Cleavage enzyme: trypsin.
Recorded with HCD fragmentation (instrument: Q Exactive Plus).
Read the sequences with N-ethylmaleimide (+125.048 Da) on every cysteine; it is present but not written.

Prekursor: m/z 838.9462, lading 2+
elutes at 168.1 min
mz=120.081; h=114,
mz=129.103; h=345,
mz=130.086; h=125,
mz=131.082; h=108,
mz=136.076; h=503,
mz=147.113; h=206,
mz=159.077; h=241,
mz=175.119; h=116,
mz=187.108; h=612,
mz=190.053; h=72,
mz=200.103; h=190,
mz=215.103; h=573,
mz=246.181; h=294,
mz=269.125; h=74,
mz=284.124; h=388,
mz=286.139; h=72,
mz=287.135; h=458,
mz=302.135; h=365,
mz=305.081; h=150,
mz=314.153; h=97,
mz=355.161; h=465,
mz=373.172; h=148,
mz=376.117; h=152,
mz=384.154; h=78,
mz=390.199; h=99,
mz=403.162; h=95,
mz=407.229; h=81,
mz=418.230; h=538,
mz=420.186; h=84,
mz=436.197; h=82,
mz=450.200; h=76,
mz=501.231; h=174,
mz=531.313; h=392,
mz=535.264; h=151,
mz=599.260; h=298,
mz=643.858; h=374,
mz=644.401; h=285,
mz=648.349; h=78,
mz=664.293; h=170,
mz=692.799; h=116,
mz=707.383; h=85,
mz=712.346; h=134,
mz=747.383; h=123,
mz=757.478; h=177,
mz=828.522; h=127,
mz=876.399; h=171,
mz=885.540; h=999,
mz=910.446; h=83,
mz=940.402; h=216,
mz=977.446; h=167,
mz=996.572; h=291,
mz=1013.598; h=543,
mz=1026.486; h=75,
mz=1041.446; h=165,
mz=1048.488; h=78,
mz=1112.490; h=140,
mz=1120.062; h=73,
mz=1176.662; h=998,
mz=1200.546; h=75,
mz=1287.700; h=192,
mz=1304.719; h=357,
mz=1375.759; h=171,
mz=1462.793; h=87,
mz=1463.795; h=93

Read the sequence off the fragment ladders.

With a charge of 2+, the precursor at m/z 838.9462 amounts to 1675.878 Da as a neutral molecule.

Stepping through the y ions from the C-terminus, beginning from water plus a proton (19.018):
y1 147.113: +128.095 = K
y2 246.181: +99.068 = V
y4 418.230: +172.049 = perhaps D + G (order unknown)
y5 531.313: +113.083 = L/I
y6 644.401: +113.088 = L/I
y7 757.478: +113.077 = L/I
y8 828.522: +71.044 = A
y9 885.540: +57.018 = G
y10 1013.598: +128.058 = Q
y11 1176.662: +163.064 = Y
y12 1304.719: +128.057 = Q
y13 1375.759: +71.040 = A
y14 1462.793: +87.034 = S
How far from the last y ion to MH+? 214.09 = perhaps D + V (order unknown)

b series (read from the N-terminus; start 1.007, a proton):
b2 215.103: +214.096 = perhaps D + V (order unknown)
b3 302.135: +87.032 = S
b4 373.172: +71.037 = A
b5 501.231: +128.059 = Q
b6 664.293: +163.062 = Y

These steps get as far as [214.096]SAQYQGALLL[172.049]VK, leaving the gaps open. Any L could be I.

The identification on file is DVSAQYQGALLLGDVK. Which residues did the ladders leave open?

214.096 = DV (calculated 214.095)
172.049 = GD (calculated 172.048)
Calculated mass 1675.878 Da; observed 1675.878 Da.

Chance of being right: 99%
Assignments: {"y1-H2O": 129.103, "y1-NH3": 130.086, "SA-CO internal": 131.082, "Imm-Y": 136.076, "y1": 147.113, "SA internal": 159.077, "a2": 187.108, "AQ internal": 200.103, "b2": 215.103, "y2": 246.181, "SAQ-H2O internal": 269.125, "b3-H2O": 284.124, "LGD internal": 286.139, "SAQ internal": 287.135, "b3": 302.135, "b4-H2O": 355.161, "b4": 373.172, "y4": 418.230, "QYQ internal": 420.186, "SAQY internal": 450.200, "b5": 501.231, "y5": 531.313, "y12-H2O++": 643.858, "y6": 644.401, "b6": 664.293, "y7": 757.478, "y8": 828.522, "y9": 885.540, "y10-NH3": 996.572, "y10": 1013.598, "y11": 1176.662, "y12-NH3": 1287.700, "y12": 1304.719, "y13": 1375.759, "y14": 1462.793, "y14 isotope": 1463.795}